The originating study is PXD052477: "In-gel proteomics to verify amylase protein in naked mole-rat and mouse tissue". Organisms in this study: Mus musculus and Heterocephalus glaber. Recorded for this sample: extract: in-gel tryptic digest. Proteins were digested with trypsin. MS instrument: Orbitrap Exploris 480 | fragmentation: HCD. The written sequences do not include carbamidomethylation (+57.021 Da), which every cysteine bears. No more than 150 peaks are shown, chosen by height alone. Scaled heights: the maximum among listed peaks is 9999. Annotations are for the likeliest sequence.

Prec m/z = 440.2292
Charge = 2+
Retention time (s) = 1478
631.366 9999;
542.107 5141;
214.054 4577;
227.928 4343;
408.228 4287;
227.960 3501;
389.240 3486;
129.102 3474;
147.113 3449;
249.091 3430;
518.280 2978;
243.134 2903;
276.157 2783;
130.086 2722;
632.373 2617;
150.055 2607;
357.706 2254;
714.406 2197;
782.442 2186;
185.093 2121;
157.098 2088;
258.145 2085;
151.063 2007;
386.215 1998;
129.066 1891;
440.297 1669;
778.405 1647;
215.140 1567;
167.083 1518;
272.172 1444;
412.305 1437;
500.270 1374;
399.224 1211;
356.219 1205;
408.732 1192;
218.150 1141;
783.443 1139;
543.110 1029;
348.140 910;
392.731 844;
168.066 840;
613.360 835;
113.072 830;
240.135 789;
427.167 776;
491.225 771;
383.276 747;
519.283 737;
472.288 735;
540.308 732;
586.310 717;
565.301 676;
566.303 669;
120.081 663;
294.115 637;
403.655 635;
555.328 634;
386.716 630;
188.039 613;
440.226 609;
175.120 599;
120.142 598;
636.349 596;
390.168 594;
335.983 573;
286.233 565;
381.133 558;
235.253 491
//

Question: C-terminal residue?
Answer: Lysine [K].

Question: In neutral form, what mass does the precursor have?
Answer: 878.444 Da, calculated as (m/z − 1.00728) × 2.

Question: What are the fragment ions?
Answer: 129.102: y1-H2O; 130.086: y1-NH3; 147.113: y1; 185.093: b2-CH4SO; 249.091: b2; 258.145: y2-H2O; 276.157: y2; 356.219: LEL internal; 389.240: y3; 390.168: M(+15.99)LE internal; 408.228: parent-CH4SO++; 408.732: parent-CH4SO++ isotope; 491.225: b4; 500.270: y4-H2O; 518.280: y4; 519.283: y4 isotope; 540.308: b5-CH4SO; 613.360: y5-H2O; 631.366: y5; 632.373: y5 isotope; 714.406: y6-CH4SO; 778.405: y6

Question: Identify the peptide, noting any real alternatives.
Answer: TM(+15.99)LELEK - very strong

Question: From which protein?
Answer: Secernin-1 (Scrn1, Q9CZC8, Mus musculus), residues 371 to 377; the same sequence is also encoded elsewhere (other genes: 2).

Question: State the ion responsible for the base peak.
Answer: Assignment for m/z 631.366: y5, i.e. the last 5 residues (LELEK), charge 1+.

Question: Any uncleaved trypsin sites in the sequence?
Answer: No.

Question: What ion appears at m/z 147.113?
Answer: For m/z 147.113, the assignment is y1: the last residue (K), charge 1+.